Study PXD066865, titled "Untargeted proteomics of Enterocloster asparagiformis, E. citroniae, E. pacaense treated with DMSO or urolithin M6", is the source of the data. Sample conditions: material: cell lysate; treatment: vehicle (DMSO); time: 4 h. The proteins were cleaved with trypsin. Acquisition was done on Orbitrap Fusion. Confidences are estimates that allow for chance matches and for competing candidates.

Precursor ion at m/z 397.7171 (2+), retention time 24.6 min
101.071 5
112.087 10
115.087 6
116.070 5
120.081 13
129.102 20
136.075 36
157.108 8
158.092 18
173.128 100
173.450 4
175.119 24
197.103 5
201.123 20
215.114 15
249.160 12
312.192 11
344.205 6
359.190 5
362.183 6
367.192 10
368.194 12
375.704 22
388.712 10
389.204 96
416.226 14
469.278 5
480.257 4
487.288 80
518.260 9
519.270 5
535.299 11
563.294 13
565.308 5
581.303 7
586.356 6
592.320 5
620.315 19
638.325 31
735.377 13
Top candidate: RGTTFGR
Confidence in the match: near certain
Not ruled out: none
PTMs: none | Elemental formula: C33H55N13O10 | Theoretical neutral mass: 793.4195 Da | Explained intensity: 44% | Bonds covered: 6 of 6 | Observed mass: 793.420 Da
Fragment matches:
101.071 5 ?
112.087 10 R-NH3 immonium
115.087 6 ?
116.070 5 ?
120.081 13 F immonium
129.102 20 ?
136.075 36 ?
157.108 8 y1-H2O
158.092 18 y1-NH3
173.128 100 ?
173.450 4 ?
175.119 24 y1
197.103 5 b2-NH3
201.123 20 ?
215.114 15 y2-NH3
249.160 12 ?
312.192 11 ?
344.205 6 ?
359.190 5 ?
362.183 6 y3-NH3
367.192 10 ?
368.194 12 ?
375.704 22 ?
388.712 10 parent-H2O²⁺
389.204 96 parent-NH3²⁺
416.226 14 b4
469.278 5 ?
480.257 4 y4
487.288 80 ?
518.260 9 ?
519.270 5 ?
535.299 11 a5
563.294 13 b5
565.308 5 ?
581.303 7 y5
586.356 6 ?
592.320 5 a6
620.315 19 b6
638.325 31 y6
735.377 13 ?